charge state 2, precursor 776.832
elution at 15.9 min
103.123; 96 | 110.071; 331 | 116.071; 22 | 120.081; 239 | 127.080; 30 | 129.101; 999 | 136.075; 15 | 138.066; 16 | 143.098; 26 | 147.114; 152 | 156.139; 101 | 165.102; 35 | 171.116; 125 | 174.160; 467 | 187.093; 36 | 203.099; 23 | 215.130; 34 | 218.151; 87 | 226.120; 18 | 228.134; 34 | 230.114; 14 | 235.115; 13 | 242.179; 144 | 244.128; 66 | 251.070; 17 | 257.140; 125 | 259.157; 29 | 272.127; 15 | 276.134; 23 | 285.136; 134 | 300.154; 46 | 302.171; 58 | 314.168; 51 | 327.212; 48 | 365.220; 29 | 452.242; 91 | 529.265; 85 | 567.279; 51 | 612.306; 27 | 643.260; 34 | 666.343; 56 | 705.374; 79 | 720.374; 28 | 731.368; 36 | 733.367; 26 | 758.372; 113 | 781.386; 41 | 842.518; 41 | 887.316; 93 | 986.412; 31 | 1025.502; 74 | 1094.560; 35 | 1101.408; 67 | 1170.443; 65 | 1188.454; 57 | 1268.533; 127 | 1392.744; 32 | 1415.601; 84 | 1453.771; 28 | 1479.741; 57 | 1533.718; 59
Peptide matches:
#1 HFDDQEDVDSFAK - 99%
Elemental formula: C67H93N17O26
Calculated mass: 1551.6478 Da
Explained intensity: 54%
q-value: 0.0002
Neutral mass: 1551.649 Da
Ions assigned: 147.114 = y1, 218.151 = y2, 365.220 = y3, 452.242 = y4, 567.279 = y5, 666.343 = y6, 781.386 = y7, 1268.533 = y11, 1415.601 = y12, 285.136 = b2, 887.316 = b7, 1101.408 = b9, 1188.454 = b10, 129.101 = y1-H2O, 1170.443 = b10-H2O, 257.140 = a2, 110.071 = immonium H, 120.081 = immonium F

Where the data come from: The digest was prepared with trypsin.